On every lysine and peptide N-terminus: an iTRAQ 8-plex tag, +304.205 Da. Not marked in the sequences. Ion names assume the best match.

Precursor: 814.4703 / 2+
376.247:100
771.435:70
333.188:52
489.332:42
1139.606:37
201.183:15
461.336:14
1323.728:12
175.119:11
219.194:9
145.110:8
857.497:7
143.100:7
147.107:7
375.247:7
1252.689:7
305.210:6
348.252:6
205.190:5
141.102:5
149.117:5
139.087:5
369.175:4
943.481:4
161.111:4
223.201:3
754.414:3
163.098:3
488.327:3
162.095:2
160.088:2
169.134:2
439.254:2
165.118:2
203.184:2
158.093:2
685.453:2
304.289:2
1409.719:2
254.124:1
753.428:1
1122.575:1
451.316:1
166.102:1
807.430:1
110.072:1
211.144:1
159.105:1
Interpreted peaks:
  175.119 y1
  333.188 y3
  771.435 y7
  943.481 y9
  1139.606 y11
  1252.689 y12
  376.247 b1
  489.332 b2
  685.453 b4
  857.497 b6
  158.093 y1-17
  753.428 y7-18
  754.414 y7-17
  1122.575 y11-17
  348.252 a1
  461.336 a2
  211.144 IP internal
  369.175 PVGD internal
  439.254 DPLL internal
  305.210 tag ion
Top hit: AIPVGDPLLDGTR [confident]
Mods: only the fixed ones; Precursor mass error: +0.8 ppm; Matched intensity: 76%; Bond coverage: 6 of 12; Protein: Aldehyde dehydrogenase 9 family, member A1a, tandem duplicate 2 (A0A3Q1F8D8); Residues: 325-337; Organism: Acanthochromis polyacanthus; Precursor neutral mass: 1626.926 Da; Order not shown by the fragments: P3-V4, G5-D6, P7-D10, G11-T12

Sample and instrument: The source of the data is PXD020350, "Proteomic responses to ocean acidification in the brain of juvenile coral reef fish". Sample: Acanthochromis polyacanthus. The digesting enzyme was trypsin. Data acquired on Q Exactive HF.